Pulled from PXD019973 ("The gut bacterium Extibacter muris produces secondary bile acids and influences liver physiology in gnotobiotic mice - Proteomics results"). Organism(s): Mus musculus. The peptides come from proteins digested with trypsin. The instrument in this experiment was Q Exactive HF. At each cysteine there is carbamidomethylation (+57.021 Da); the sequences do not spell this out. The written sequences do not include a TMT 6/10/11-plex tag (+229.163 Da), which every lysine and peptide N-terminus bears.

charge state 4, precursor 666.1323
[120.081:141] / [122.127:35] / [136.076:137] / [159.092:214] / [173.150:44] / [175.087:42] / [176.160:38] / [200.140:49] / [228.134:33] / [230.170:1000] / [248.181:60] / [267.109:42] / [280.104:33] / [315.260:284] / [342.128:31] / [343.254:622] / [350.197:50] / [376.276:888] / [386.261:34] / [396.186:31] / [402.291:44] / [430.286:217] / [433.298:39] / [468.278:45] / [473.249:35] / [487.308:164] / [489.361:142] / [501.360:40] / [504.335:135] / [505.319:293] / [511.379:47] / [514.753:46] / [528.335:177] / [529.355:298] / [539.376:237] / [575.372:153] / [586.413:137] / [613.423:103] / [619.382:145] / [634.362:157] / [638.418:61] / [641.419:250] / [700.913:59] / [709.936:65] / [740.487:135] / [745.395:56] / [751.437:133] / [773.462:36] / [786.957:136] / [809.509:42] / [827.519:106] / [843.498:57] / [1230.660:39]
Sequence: IPVPEDKYTALVDQEEK
How sure: 0.99
Elemental formula: C112[13C]12H200N23[15N]3O37 | Theoretical neutral mass: 2660.4881 Da | Bond coverage: 10 of 16 | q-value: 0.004 | Observed mass: 2660.500 Da
Assignments: 376.276 y1, 505.319 y2, 634.362 y3, 343.254 b1, 539.376 b3, 619.382 b7^2+, 700.913 b8^2+, 751.437 b9^2+, 786.957 b10^2+, 843.498 b11^2+, 487.308 y2-H2O, 745.395 y4-NH3, 315.260 a1, 511.379 a3, 342.128 PED internal, 136.076 imm. Y, 230.170 intact tag